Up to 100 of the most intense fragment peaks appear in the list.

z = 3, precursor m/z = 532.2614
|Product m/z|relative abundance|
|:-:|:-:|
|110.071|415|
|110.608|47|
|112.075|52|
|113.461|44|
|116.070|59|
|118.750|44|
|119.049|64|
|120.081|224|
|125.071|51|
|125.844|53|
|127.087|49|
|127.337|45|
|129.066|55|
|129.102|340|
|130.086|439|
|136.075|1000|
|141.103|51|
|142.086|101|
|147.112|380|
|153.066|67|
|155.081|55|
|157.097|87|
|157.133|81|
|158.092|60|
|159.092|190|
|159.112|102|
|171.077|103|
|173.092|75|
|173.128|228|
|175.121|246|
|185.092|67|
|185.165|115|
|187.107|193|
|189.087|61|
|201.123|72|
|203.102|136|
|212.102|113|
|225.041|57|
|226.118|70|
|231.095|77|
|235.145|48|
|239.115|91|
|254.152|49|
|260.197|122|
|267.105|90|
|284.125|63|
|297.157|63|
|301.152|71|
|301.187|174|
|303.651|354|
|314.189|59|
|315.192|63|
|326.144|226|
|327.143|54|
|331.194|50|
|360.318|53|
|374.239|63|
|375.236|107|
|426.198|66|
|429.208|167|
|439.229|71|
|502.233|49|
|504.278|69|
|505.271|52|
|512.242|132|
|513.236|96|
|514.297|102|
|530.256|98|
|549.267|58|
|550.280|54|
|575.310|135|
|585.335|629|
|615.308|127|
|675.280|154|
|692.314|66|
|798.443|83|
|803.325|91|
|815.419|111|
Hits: {"NK[Carboxymethyl]QTYSTEPNNLK": 0.75, "anything else": 0.25}
Annotation: {"imm. Y": 136.08, "y5+": 585.34, "y1-NH3+": 130.09, "y1+": 147.11, "y1-H2O+": 129.10, "internal-PNN": 326.14, "b3+": 429.21, "b4-H2O+": 512.24, "y2+": 260.20, "y7+": 815.42, "b4+": 530.26, "b2+": 301.15, "internal-PNNL": 439.23, "b2-NH3+": 284.13, "y3+": 374.24}

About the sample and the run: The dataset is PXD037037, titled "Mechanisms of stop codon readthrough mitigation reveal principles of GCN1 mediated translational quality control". Organisms in this study: Caenorhabditis elegans and Homo sapiens. Proteolysis was carried out with trypsin. Setup: Q Exactive HF, HCD.